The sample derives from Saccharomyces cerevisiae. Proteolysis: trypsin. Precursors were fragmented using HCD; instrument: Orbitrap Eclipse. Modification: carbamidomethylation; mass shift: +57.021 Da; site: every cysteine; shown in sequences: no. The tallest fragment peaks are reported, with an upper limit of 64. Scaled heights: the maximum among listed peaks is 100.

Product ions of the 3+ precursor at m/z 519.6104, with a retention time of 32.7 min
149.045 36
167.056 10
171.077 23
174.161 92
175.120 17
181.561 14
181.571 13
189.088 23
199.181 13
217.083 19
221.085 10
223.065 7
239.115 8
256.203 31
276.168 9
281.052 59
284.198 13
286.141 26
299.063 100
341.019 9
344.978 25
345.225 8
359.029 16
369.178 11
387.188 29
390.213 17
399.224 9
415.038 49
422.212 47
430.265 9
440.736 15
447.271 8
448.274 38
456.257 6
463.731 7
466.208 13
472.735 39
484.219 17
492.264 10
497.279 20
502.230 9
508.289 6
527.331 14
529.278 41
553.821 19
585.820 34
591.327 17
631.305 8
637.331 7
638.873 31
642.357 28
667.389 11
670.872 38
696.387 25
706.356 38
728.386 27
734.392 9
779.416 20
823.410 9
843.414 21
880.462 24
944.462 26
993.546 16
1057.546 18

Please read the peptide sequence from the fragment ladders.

Taking the precursor at m/z 519.6104 with its charge of 3+, we get a neutral mass of 1555.809 Da.

y series, read from the C-terminus, beginning at water plus a proton (19.018):
y1 175.120: +156.102 = R
y(n) 345.225: +170.105 = possibly A + V, or G + L/I (order not shown)
y(n) 492.264: +147.039 = M(+15.99)
y(n) 591.327: +99.063 = V
y(n) 706.356: +115.029 = D
y(n) 843.414: +137.058 = H
y(n) 944.462: +101.048 = T
y(n) 1057.546: +113.084 = L/I
What remains between the final y ion and the whole peptide (MH+)? 499.27 = residues not identified by this step

Series: b; read from: N-terminus; start: a proton (1.007):
b2 217.083: +216.076 = possibly D + T, or E + S (order not shown)
b(n) 387.188: +170.105 = possibly A + V, or G + L/I (order not shown)

Across the two ladders, b 387.188 to the complement of y 1057.546: 113.09 = L/I

Combined: [gap 216.076][gap 170.105]LLTHDVM(+15.99)[gap 170.105]R. These steps give only the mass of each gap. Each L may be isoleucine.

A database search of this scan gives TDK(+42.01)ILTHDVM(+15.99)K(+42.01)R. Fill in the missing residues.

The gap of 216.076 is TD, calculated 216.075.
The gap of 170.105 is K(+42.01), calculated 170.106.
The gap of 170.105 is K(+42.01), calculated 170.106.
Whole peptide: calculated 1555.803 Da, measured 1555.809.

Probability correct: 0.90
Explained peaks:
y1 175.120
a2 189.088
b2 217.083
y2 345.225
b3-H2O 369.178
b3 387.188
y6-CH4SO 2+ 390.213
int DK(+42.01)I 399.224
y6 2+ 422.212
y7-CH4SO 2+ 440.736
y7-H2O 2+ 463.731
y7 2+ 472.735
y3 492.264
y8-CH4SO 2+ 497.279
y4-CH4SO 527.331
y8 2+ 529.278
y9-CH4SO 2+ 553.821
y9 2+ 585.820
y4 591.327
y10-CH4SO 2+ 638.873
y5-CH4SO 642.357
y10 2+ 670.872
b6-H2O 696.387
y5 706.356
y11 2+ 728.386
y6-CH4SO 779.416
y6 843.414
y7-CH4SO 880.462
y7 944.462
y8-CH4SO 993.546
y8 1057.546